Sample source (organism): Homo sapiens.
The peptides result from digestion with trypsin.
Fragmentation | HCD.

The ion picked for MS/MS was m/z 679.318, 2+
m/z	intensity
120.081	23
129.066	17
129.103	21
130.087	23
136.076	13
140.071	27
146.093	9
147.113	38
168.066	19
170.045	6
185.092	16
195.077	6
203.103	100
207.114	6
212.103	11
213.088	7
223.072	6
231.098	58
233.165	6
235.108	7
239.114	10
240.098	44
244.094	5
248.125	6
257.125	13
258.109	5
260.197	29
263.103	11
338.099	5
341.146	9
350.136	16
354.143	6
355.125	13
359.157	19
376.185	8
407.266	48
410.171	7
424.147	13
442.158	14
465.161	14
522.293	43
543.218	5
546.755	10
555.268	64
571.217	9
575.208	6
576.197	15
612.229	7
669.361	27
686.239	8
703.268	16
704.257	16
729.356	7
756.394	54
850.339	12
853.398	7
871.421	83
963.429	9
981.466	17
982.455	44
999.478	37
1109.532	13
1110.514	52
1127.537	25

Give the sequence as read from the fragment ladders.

The precursor at m/z 679.318 with charge 2+ has a neutral mass of 1356.621 Da.

y-ion series, C-terminus onward, starting at 19.018 (water plus a proton):
y1 147.113: +128.095 = K
y2 260.197: +113.084 = L/I
y3 407.266: +147.069 = F
y4 522.293: +115.027 = D
y5 669.361: +147.068 = F
y6 756.394: +87.033 = S
y7 871.421: +115.027 = possibly D
y8 999.478: +128.057 = Q
y9 1127.537: +128.059 = Q
MH+ exceeds the last y ion by 230.09, corresponding to possibly E + T, or M + V (order not shown)

b ions in order from the N-terminus, measured from a proton (1.007):
b2 231.098: +230.091 = possibly E + T, or M + V (order not shown)
b3 359.157: +128.059 = Q

Putting the steps together: [230.091]QQ[115.027]SFDFLK. This is not a full sequence. I and L are not distinguished.

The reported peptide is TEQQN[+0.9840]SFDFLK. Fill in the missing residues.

TE accounts for the 230.091 gap (calc. 230.090).
N[+0.9840] accounts for the 115.027 gap (calc. 115.027).
Total: 1356.620 Da calculated, 1356.621 Da from the precursor.

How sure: high, 99%
Assigned peaks:
147.113 y1
260.197 y2
407.266 y3
522.293 y4
669.361 y5
756.394 y6
871.421 y7
999.478 y8
1127.537 y9
231.098 b2
359.157 b3
129.103 y1-H2O
130.087 y1-NH3
981.466 y8-H2O
982.455 y8-NH3
1109.532 y9-H2O
1110.514 y9-NH3
555.268 y9-H2O^2
213.088 b2-H2O
341.146 b3-H2O
203.103 a2
207.114 SF-CO internal
235.108 SF internal
240.098 EQ-H2O internal
244.094 QN[+0.9840] internal
257.125 QQ internal
258.109 EQ internal
263.103 FD internal
350.136 N[+0.9840]SF internal
376.185 DFL internal
410.171 FDF internal
465.161 N[+0.9840]SFD internal
120.081 imm F